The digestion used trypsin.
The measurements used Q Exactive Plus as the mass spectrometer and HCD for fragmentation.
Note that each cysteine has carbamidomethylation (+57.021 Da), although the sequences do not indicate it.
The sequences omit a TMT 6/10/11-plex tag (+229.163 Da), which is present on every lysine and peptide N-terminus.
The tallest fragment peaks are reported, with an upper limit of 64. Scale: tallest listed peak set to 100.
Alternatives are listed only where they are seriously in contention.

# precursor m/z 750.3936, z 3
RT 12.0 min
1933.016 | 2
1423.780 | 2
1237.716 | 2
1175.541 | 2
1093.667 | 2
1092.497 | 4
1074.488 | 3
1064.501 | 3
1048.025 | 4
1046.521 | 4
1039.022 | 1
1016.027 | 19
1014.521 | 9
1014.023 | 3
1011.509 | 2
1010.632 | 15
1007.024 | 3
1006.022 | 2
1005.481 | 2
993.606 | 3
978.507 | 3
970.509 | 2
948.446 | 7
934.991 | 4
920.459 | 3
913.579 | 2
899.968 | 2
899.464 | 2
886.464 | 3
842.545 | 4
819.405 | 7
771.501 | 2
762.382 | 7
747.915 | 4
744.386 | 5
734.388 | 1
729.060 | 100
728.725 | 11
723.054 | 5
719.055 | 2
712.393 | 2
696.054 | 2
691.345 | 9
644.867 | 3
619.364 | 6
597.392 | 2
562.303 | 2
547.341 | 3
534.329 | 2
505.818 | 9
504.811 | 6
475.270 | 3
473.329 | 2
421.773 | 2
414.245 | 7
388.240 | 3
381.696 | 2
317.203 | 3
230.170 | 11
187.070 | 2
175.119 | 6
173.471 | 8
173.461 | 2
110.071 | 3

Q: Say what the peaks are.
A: 175.119 y1 +R; 414.245 y4 +PAA; 771.501 y5 +K; 842.545 y6 +A; 421.773 y6^2+; 913.579 y7 +A; 1010.632 y8 +P; 505.818 y8^2+; 744.386 y13^2+; 317.203 b1 +S; 388.240 b2 +A; 475.270 b3 +S; 562.303 b4 +S; 691.345 b5 +E; 762.382 b6 +A; 819.405 b7 +G; 948.446 b8 +E; 1005.481 b9 +G; 1092.497 b10 +S; 993.606 y8-NH3; 1093.667 y9-CH4SO; 1237.716 y11-CH4SO; 1423.780 y13-CH4SO; 712.393 y13-CH4SO^2+; 1074.488 b10-H2O; 1175.541 b11-CH4SO; 734.388 a6; 1064.501 a10; 729.060 precursor-CH4SO^3+; 597.392 PAAK internal; 230.170 whole tag

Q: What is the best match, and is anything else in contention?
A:
1. SASSEAGEGSM(+15.99)PAAKPAAR (almost certain, 99%)

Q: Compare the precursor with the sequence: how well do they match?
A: Error in ppm: +2.9 (calculated m/z 750.3914).